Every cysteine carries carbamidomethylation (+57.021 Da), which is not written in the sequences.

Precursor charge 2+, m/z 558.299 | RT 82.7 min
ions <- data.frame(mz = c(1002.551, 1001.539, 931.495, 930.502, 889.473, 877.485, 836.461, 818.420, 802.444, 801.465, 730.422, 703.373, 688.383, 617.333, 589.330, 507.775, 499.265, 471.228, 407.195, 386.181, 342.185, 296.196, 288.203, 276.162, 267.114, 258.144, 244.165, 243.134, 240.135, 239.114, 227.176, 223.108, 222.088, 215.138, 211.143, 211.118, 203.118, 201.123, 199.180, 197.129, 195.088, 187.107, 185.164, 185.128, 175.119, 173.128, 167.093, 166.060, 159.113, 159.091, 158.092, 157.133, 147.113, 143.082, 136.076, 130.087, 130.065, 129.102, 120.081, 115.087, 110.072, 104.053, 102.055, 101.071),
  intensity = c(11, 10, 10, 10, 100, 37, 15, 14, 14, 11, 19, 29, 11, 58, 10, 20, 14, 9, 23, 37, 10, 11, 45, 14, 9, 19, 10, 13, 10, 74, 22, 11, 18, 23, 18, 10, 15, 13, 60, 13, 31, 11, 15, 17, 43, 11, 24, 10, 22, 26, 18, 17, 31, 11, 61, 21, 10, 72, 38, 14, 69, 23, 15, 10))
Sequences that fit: {"THFLPLMEK": "99%"}
Chemical formula: C52H82N12O13S
Calculated monoisotopic mass: 1114.5845 Da
Share of listed intensity explained: 40%
Protein match: Ryanodine receptor 2 (Ryr2, E9Q401)
Observed mass: 1114.583 Da
Residues whose order the peaks leave open: P5-L6, M7-E8
Peak annotations: 102.06 -> immonium E, 104.05 -> immonium M, 110.07 -> immonium H, 120.08 -> immonium F, 129.10 -> y1-H2O, 130.09 -> y1-NH3, 147.11 -> y1, 211.12 -> a2, 239.11 -> b2, 258.14 -> y2-H2O, 342.19 -> internal PLM, 386.18 -> b3, 407.20 -> y3, 471.23 -> internal PLME, 499.27 -> b4, 507.78 -> y8 2+, 617.33 -> y5, 730.42 -> y6, 877.49 -> y7

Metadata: The material is from Mus musculus. Recorded for this sample: genotype: wild type; material: heart; extract: integral membrane fraction (carbonate-extracted); time: adult. Peptides were generated by digestion with trypsin.